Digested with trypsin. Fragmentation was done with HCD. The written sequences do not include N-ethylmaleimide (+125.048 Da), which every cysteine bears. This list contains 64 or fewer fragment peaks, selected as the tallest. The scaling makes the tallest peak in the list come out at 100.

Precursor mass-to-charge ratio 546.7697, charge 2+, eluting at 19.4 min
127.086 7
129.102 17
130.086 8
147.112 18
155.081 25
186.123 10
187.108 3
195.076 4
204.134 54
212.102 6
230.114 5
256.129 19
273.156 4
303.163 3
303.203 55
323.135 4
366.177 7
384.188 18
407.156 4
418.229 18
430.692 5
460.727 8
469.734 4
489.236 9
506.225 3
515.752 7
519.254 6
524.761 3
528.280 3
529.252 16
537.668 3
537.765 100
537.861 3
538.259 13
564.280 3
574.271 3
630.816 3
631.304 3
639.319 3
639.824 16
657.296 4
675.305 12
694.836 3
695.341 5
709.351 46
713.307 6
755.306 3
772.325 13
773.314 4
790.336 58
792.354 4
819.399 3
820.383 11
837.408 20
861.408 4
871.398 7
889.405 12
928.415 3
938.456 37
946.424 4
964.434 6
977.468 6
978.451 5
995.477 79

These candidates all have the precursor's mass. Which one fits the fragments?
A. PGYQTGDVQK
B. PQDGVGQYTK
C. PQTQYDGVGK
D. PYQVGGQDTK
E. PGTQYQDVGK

E, peptide PGTQYQDVGK. Matched b and y ion counts: 6 for A, 3 for B, 7 for C, 3 for D and 16 for E.

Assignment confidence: very high
What each peak is: 147.112 = y1 | 204.134 = y2 | 303.203 = y3 | 418.229 = y4 | 709.351 = y6 | 837.408 = y7 | 938.456 = y8 | 469.734 = y8(2+) | 995.477 = y9 | 155.081 = b2 | 256.129 = b3 | 384.188 = b4 | 675.305 = b6 | 790.336 = b7 | 889.405 = b8 | 946.424 = b9 | 129.102 = y1-H2O | 130.086 = y1-NH3 | 186.123 = y2-H2O | 187.108 = y2-NH3 | 528.280 = y5-H2O | 819.399 = y7-H2O | 820.383 = y7-NH3 | 460.727 = y8-H2O(2+) | 977.468 = y9-H2O | 978.451 = y9-NH3 | 489.236 = y9-H2O(2+) | 366.177 = b4-H2O | 657.296 = b6-H2O | 772.325 = b7-H2O | 773.314 = b7-NH3 | 871.398 = b8-H2O | 928.415 = b9-H2O | 127.086 = a2 | 861.408 = a8 | 537.765 = prec-H2O(2+) | 538.259 = prec-NH3(2+) | 212.102 = int TQ-H2O | 230.114 = int TQ | 407.156 = int YQD | 506.225 = int YQDV